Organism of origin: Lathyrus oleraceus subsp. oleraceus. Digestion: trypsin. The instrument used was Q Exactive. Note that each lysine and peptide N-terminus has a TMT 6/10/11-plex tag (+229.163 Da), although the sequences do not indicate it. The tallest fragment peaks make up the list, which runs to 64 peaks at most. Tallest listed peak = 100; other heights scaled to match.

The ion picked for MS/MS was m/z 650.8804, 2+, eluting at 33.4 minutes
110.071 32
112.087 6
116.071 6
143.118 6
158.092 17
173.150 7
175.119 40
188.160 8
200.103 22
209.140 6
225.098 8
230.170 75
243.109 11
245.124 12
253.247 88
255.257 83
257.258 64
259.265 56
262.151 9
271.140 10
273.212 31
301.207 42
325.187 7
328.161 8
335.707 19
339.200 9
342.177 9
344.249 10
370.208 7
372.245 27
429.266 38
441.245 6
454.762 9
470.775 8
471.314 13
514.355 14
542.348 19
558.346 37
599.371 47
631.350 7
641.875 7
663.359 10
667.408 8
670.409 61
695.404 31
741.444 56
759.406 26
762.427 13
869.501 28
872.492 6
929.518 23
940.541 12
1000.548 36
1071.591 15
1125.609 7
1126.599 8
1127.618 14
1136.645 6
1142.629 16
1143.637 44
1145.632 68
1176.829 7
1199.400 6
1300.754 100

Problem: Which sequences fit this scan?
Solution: AAGIGAAQAVSR
Match confidence: 99%

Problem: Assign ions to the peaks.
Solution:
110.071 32 ?
112.087 6 imm. R-NH3
116.071 6 ?
143.118 6 ?
158.092 17 y1-NH3
173.150 7 ?
175.119 40 y1
188.160 8 ?
200.103 22 internal GAA
209.140 6 ?
225.098 8 ?
230.170 75 tag ion
243.109 11 ?
245.124 12 y2-NH3
253.247 88 ?
255.257 83 ?
257.258 64 ?
259.265 56 ?
262.151 9 y2
271.140 10 internal AAQ
273.212 31 a1
301.207 42 b1
325.187 7 ?
328.161 8 internal GAAQ
335.707 19 ?
339.200 9 ?
342.177 9 internal AAQA
344.249 10 a2
370.208 7 internal AQAV
372.245 27 b2
429.266 38 b3
441.245 6 ?
454.762 9 ?
470.775 8 ?
471.314 13 ?
514.355 14 a4
542.348 19 b4
558.346 37 ?
599.371 47 b5
631.350 7 y6
641.875 7 precursor-H2O²⁺
663.359 10 ?
667.408 8 ?
670.409 61 b6
695.404 31 ?
741.444 56 b7
759.406 26 y8
762.427 13 ?
869.501 28 b8
872.492 6 y9
929.518 23 y10
940.541 12 b9
1000.548 36 y11
1071.591 15 ?
1125.609 7 ?
1126.599 8 ?
1127.618 14 ?
1136.645 6 ?
1142.629 16 ?
1143.637 44 ?
1145.632 68 ?
1176.829 7 ?
1199.400 6 ?
1300.754 100 precursor

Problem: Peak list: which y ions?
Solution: y1, y2, y6, y8, y9, y10 and y11.

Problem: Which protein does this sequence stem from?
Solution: Outer envelope pore protein 16-2, chloroplastic (KIW84_014402, A0A9D5GZ63, Pisum sativum), residues 67 to 78 (not unique: other genes encoding it, 1).

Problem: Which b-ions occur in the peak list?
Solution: b1, b2, b3, b4, b5, b6, b7, b8 and b9.

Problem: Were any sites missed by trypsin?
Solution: Zero.